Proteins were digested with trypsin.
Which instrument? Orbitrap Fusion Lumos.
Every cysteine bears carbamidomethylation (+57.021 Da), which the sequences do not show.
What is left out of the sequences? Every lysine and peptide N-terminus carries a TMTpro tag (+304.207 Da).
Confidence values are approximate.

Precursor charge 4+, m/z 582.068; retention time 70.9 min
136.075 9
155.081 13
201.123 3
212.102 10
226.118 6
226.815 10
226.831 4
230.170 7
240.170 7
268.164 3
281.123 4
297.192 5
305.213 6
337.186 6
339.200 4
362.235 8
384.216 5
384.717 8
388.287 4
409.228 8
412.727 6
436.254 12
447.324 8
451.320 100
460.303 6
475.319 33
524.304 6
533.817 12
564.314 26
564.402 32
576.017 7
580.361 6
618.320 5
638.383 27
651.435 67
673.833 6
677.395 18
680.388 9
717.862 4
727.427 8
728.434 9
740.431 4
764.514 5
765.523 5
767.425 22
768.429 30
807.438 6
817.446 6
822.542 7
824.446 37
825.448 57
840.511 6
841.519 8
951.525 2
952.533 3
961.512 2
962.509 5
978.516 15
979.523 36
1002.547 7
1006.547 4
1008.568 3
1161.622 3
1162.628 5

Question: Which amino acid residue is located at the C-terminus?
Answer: Lysine (K)

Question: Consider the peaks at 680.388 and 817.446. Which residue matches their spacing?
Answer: gap=137.058; residue=histidine (H); residue mass=137.059

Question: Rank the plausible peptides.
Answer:
#1 MQILTAQGDFVHDNK - 99%

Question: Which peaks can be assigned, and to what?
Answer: 451.320 y1+ | 680.388 y3+ | 817.446 y4+ | 409.228 y4++ | 618.320 y8++ | 717.862 y10++ | 436.254 b1+ | 564.314 b2+ | 677.395 b3+ | 673.833 y9-NH3++ | 305.213 whole tag

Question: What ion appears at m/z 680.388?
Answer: The m/z 680.388 peak is y3+, meaning the last 3 residues (DNK), charge 1+.